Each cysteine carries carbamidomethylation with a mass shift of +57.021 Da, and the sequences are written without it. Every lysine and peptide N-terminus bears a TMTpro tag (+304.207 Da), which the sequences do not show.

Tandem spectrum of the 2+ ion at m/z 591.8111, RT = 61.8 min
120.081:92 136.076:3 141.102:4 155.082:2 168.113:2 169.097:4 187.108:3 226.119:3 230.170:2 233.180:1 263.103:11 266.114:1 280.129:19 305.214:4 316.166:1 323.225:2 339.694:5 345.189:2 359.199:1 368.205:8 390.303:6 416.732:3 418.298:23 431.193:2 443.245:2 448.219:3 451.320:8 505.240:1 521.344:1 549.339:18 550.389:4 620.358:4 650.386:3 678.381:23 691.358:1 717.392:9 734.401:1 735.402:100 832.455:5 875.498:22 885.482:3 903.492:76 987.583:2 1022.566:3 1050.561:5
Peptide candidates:
#1 IMEGPAFN 0.99
PTMs: only the fixed ones
Calculated mass: 1181.6075 Da
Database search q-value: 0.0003
Protein's organism: Mus musculus
Observed mass: 1181.608 Da
Residues the ladder does not order: none
Fragment annotation: 120.081 is Imm-F; 141.102 is internal PA-CO; 155.082 is internal GP; 169.097 is internal PA; 226.119 is internal GPA; 263.103 is y2-NH3; 280.129 is y2; 305.214 is cleaved tag; 316.166 is internal PAF; 390.303 is a1; 418.298 is b1; 431.193 is y4-NH3; 448.219 is y4; 505.240 is y5; 521.344 is a2; 549.339 is b2; 650.386 is a3; 678.381 is b3; 717.392 is b4-H2O; 735.402 is b4; 832.455 is b5; 875.498 is a6; 885.482 is b6-H2O; 903.492 is b6; 1022.566 is a7; 1050.561 is b7

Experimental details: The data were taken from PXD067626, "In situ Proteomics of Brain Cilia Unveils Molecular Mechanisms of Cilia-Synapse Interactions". Derived from Mus musculus. Protein digestion was performed with trypsin. Precursor fragmentation: HCD.